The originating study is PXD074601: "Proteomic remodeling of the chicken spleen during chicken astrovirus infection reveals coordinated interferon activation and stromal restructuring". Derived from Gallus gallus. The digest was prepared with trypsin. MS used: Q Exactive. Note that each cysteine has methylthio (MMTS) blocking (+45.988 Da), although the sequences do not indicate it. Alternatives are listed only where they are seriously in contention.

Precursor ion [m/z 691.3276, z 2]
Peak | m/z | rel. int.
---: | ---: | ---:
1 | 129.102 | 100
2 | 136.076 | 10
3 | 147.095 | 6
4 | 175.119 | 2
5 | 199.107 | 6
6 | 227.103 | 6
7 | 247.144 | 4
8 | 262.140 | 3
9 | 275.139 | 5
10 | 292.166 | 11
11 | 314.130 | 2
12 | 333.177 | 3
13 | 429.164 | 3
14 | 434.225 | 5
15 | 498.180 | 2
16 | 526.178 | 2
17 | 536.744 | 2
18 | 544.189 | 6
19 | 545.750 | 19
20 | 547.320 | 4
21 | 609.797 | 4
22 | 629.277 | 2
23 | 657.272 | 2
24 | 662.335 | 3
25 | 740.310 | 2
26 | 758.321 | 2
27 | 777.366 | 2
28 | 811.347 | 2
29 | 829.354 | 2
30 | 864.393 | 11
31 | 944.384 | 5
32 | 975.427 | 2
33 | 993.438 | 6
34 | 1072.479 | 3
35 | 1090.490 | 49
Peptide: YKPESDDLTADK (99%)
Formula: C59H92N14O24
Error: -0.2 ppm
Share of listed intensity explained: 88%
Bond coverage: 9 of 11
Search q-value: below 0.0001
Protein: Protein disulfide-isomerase (P4HB, P09102)
Taxon: Gallus gallus
Precursor neutral mass: 1380.641 Da
Residues whose order the peaks leave open: D7-L8, D11-K12
Explained peaks:
ion	m/z
y1-H2O+	129.10
Y immonium	136.08
int PE-CO	199.11
int PE	227.10
y2+	262.14
b2-NH3+	275.14
b2+	292.17
y3+	333.18
int PESD	429.16
y4+	434.23
y10-H2O++	536.74
int PESDD	544.19
y10++	545.75
y11++	609.80
int PESDDL	657.27
y6+	662.34
y7+	777.37
y8+	864.39
y9-H2O+	975.43
y9+	993.44
y10-H2O+	1072.48
y10+	1090.49